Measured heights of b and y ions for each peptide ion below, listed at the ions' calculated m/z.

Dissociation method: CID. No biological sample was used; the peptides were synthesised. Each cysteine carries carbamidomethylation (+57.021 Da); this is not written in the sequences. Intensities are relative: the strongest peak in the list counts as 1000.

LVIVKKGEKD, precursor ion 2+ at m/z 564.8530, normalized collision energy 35
> 213.1598 130 (b2)
> 262.1397 30 (y2)
> 326.2438 80 (b3)
> 341.2547 20 (b6++)
> 402.2347 20 (y7++)
> 425.3122 40 (b4)
> 434.2867 30 (b8++)
> 448.2038 60 (y4)
> 458.7767 530 (y8++)
> 498.3342 1000 (b9++)
> 508.3109 140 (y9++)
> 553.4072 130 (b5)
> 576.2988 80 (y5)
> 681.5021 30 (b6)
> 704.3937 160 (y6)
> 738.5236 10 (b7)
> 803.4622 170 (y7)
> 867.5662 60 (b8)
> 916.5462 220 (y8)
> 995.6612 10 (b9)

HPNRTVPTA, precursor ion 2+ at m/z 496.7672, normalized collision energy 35
> 235.1190 70 (b2)
> 288.1554 120 (y3)
> 353.1932 30 (b6++)
> 401.7196 30 (b7++)
> 428.2378 220 (y8++)
> 452.2434 70 (b8++)
> 488.2715 1000 (y5)
> 644.3726 10 (y6)
> 705.3791 180 (b6)
> 758.4155 60 (y7)
> 855.4683 180 (y8)

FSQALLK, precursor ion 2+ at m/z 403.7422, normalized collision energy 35
> 147.1128 120 (y1)
> 235.1077 420 (b2)
> 260.1969 170 (y2)
> 286.6920 30 (y5++)
> 363.1663 40 (b3)
> 373.2809 80 (y3)
> 434.2034 50 (b4)
> 444.3181 240 (y4)
> 547.2875 90 (b5)
> 572.3766 1000 (y5)
> 659.4086 590 (y6)
> 660.3715 280 (b6)

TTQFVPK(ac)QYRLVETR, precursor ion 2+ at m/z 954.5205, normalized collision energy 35
> 276.1666 170 (y2)
> 331.1612 30 (b3)
> 405.2092 30 (y3)
> 478.2296 130 (b4)
> 486.7611 10 (b8++)
> 504.2776 40 (y4)
> 532.7960 20 (y8++)
> 577.2980 40 (b5)
> 617.3617 110 (y5)
> 617.8488 20 (y9++)
> 646.3433 10 (b10++)
> 666.3751 190 (y10++)
> 715.9094 80 (y11++)
> 773.4628 20 (y6)
> 789.4435 90 (y12++)
> 844.4564 70 (b7)
> 853.4728 70 (y13++)
> 903.9967 70 (y14++)
> 936.5261 210 (y7)
> 1064.5847 30 (y8)
> 1135.5782 10 (b9)
> 1234.6903 10 (y9)
> 1291.6793 100 (b10)
> 1331.7430 240 (y10)
> 1404.7634 30 (b11)
> 1430.8114 40 (y11)
> 1503.8318 80 (b12)
> 1577.8799 10 (y12)
> 1632.8744 1000 (b13)
> 1705.9385 40 (y13)
> 1733.9221 110 (b14)

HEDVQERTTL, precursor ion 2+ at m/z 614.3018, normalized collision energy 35
> 267.1088 339 (b2)
> 374.2034 18 (y6++)
> 382.1357 143 (b3)
> 423.7376 18 (y7++)
> 447.7068 161 (b7++)
> 481.2041 196 (b4)
> 490.2984 214 (y4)
> 498.2307 125 (b8++)
> 545.7724 71 (y9++)
> 548.7545 464 (b9++)
> 619.3409 54 (y5)
> 738.3053 107 (b6)
> 747.3995 286 (y6)
> 846.4680 357 (y7)
> 894.4064 54 (b7)
> 961.4949 1000 (y8)
> 1090.5375 411 (y9)

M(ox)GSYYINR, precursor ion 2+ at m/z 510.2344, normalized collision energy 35
> 175.1190 54 (y1)
> 205.0641 589 (b2)
> 289.1619 447 (y2)
> 292.0962 250 (b3)
> 364.6899 36 (y5++)
> 402.2459 589 (y3)
> 408.2060 18 (y6++)
> 436.7167 179 (y7++)
> 455.1595 125 (b4)
> 565.3093 714 (y4)
> 618.2228 161 (b5)
> 728.3726 1000 (y5)
> 731.3069 143 (b6)
> 815.4046 339 (y6)
> 845.3498 54 (b7)
> 872.4261 161 (y7)